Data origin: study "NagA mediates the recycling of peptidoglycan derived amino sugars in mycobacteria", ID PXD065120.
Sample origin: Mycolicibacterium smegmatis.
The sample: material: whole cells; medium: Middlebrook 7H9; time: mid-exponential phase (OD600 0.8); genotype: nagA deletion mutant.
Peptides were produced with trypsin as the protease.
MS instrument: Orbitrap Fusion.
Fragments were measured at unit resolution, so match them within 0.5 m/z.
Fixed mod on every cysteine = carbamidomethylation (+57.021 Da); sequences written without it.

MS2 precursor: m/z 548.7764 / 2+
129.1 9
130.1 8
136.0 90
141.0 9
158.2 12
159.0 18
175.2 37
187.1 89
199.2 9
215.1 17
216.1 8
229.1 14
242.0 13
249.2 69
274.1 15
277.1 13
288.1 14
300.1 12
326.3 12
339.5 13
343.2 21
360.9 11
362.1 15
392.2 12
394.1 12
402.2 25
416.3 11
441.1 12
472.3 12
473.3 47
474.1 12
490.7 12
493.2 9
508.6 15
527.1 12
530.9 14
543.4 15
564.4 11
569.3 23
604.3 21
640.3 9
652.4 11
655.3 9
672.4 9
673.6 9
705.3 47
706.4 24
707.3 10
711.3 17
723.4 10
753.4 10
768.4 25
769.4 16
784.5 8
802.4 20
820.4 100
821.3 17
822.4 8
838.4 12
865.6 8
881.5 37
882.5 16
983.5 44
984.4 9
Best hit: LYDTMAGAVR (confidence 0.99)
Modifications: none
Calculated mass: 1095.5383 Da
Mass error: -0.0 ppm
Cleavages seen: 8 of 9
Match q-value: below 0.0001
Protein match: Cysteine--tRNA ligase (cysS, A0R558)
Location: 18-27
Neutral mass: 1095.538 Da
Residues whose order the peaks leave open: G7-A8
Labelled peaks:
ion	m/z
y1	175.2
y2	274.1
y4	402.2
y5	473.3
y6	604.3
y7	705.3
y8	820.4
y9	983.5
b2	277.1
b3	392.2
b4	493.2
y8-H2O	802.4
a2	249.2
immonium Y	136.0
y5 13C	474.1
y7 13C	706.4
y8 13C	821.3
y9 13C	984.4